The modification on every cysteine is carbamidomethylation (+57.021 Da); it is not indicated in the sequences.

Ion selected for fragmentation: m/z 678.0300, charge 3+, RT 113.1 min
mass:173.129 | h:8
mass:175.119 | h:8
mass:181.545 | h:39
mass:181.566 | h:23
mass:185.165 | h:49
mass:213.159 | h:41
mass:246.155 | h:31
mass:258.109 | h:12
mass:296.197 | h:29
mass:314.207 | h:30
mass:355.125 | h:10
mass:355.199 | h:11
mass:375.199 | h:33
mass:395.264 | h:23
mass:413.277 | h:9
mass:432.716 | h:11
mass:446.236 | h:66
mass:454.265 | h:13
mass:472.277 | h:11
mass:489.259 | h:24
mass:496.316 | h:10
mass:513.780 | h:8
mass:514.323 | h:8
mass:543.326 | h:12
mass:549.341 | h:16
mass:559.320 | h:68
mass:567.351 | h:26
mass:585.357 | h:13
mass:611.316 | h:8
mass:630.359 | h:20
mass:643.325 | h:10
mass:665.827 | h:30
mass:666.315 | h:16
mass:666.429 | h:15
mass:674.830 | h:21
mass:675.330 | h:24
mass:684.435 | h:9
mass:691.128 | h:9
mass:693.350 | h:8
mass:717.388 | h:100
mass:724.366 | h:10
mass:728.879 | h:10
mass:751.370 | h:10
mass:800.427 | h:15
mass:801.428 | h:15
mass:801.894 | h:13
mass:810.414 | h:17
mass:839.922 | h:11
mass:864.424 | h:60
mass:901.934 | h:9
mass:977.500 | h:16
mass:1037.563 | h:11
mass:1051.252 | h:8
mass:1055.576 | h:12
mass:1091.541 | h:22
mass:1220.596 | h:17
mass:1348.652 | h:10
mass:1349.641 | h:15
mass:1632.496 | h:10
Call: VLTVTAVQENLM(+15.99)SALAEAR
Match probability: 99%
Molecular formula: C86H150N24O30S; Precursor error: +0.6 ppm; Backbone bonds with an ion: 17 of 18; Observed mass: 2031.068 Da; Residues whose order the peaks leave open: V1-L2
Peak labels: 175.119: y1, 246.155: y2, 375.199: y3, 446.236: y4, 559.320: y5, 630.359: y6, 717.388: y7, 864.424: y8, 432.716: y8²⁺, 977.500: y9, 489.259: y9²⁺, 1091.541: y10, 1220.596: y11, 1348.652: y12, 674.830: y12²⁺, 724.366: y13²⁺, 810.414: y15²⁺, 213.159: b2, 314.207: b3, 413.277: b4, 514.323: b5, 585.357: b6, 684.435: b7, 1055.576: b10, 800.427: y8-CH4SO, 665.827: y12-H2O²⁺, 666.315: y12-NH3²⁺, 751.370: y14-NH3²⁺, 801.894: y15-NH3²⁺, 296.197: b3-H2O, 395.264: b4-H2O, 496.316: b5-H2O, 567.351: b6-H2O, 1037.563: b10-H2O, 185.165: a2, 258.109: internal QE, 675.330: y12²⁺ iso1, 801.428: y8-CH4SO iso1

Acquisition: Species of origin: Mus musculus. Immortalized mouse bone-marrow-derived macrophages were stimulated with hexa-acylated Kdo2-lipid A or tetra-acylated lipid IVa extracellularly, by transfection, or by Pam3CSK4 priming followed by transfection (non-canonical inflammasome stimulation), and profiled by label-free proteomics. These runs are a pilot comparing acyloxyacyl hydrolase (AOAH) knockout and wild-type macrophages under double stimulation with Kdo2-lipid A. Recorded for this sample: strain: immortalized bone-marrow-derived macrophages (iBMDM); material: cells; genotype: wild type; treatment: Pam3CSK4 priming then transfected Kdo2-lipid A (double stimulation); time: 6 h priming then 24 h transfection. Protein digestion was performed with trypsin. MS instrument: LTQ Orbitrap Elite | fragmentation: HCD.